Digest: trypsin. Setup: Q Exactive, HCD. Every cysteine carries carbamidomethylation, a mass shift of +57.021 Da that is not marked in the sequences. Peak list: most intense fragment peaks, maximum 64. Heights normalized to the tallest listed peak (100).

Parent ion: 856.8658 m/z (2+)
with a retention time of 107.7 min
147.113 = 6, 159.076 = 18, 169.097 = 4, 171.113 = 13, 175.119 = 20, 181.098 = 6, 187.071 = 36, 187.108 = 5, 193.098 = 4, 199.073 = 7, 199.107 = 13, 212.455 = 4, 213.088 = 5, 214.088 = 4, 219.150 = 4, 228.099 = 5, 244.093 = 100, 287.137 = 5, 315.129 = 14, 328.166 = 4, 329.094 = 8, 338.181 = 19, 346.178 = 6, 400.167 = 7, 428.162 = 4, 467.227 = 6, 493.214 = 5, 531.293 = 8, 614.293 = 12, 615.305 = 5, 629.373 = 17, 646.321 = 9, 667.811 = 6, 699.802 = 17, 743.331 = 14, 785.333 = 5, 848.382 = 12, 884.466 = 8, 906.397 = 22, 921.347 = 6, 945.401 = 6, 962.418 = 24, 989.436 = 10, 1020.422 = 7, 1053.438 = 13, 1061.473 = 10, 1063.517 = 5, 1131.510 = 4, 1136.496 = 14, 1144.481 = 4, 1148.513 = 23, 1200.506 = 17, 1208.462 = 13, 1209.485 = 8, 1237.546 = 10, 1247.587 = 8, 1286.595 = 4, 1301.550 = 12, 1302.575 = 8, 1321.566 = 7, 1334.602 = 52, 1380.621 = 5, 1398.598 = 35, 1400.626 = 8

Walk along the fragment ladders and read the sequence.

At charge 2+, a precursor m/z of 856.8658 gives a neutral mass of 1711.717 Da.

For the y series, read from the C-terminus and start from water plus a proton (19.018):
y1 175.119: +156.101 = R
y2 338.181: +163.062 = Y
y3 467.227: +129.046 = E
y4 614.293: +147.066 = F
y5 743.331: +129.038 = E
y6 906.397: +163.066 = Y
y7 1053.438: +147.041 = M(+15.99)
y8 1200.506: +147.068 = F
y9 1301.550: +101.044 = T
y10 1398.598: +97.048 = P
MH+ exceeds the last y ion by 314.13, corresponding to a gap consistent with Q + W

b series, read from the N-terminus, starting from a proton (1.007):
b? 187.071: +186.064 = a gap consistent with W, or A + D, or E + G
b? 244.093: +57.022 = G
b? 315.129: +71.036 = A

Together the steps give <gap 186.064>GAPTFM(ox)YEFEYR, with each open stretch written as its mass.

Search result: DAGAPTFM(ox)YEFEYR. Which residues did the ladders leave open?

186.064: DA, 186.064 by calculation
Calculated mass 1711.719 Da; observed 1711.717 Da.

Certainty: 99%
Peak labels: b3 244.093; y10-CH4SO 1334.602; b2 187.071; y10 1398.598; y6 906.397; y1 175.119; y2 338.181; a2 159.076; y10^2 699.802; y8 1200.506; b4 315.129; y5 743.331; y7 1053.438; int. PT 199.107; int. PT-CO 171.113; y4 614.293; y9 1301.550; y7-CH4SO 989.436; y9-CH4SO 1237.546; int. PT-H2O 181.098; y3 467.227; int. PTF 346.178; a4 287.137; int. PTFM(ox) 493.214; int. AP 169.097; int. PTF-H2O 328.166